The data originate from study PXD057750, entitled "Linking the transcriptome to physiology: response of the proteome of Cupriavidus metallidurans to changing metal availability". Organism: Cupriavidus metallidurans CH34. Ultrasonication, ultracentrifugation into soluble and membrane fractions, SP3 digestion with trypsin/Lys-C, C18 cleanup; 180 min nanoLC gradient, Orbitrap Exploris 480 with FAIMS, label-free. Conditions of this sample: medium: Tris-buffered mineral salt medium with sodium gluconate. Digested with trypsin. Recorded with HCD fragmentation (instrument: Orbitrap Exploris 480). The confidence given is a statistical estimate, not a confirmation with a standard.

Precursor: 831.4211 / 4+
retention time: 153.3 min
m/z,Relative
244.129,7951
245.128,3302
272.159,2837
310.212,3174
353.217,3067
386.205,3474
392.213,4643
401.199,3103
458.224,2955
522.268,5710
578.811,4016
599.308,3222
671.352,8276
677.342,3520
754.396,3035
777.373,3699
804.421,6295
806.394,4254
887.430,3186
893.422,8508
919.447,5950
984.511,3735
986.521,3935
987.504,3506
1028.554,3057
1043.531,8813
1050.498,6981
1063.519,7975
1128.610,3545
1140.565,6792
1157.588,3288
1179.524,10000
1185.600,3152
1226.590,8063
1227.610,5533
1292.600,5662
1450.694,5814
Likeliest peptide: (cam)-RAVEGTPFAGLAEQMTGPLIYGISEDAVSSAK (prob. 30%)
Neutral mass: 3321.655 Da
Ion assignments:
392.21,y4
677.34,y7
806.39,y8
893.42,y9
1063.52,y11
1226.59,y12
1140.57,y22++
671.35,b6
986.52,b9
1043.53,b10
522.27,b10++
578.81,b11++
887.43,b17++
245.13,int. PF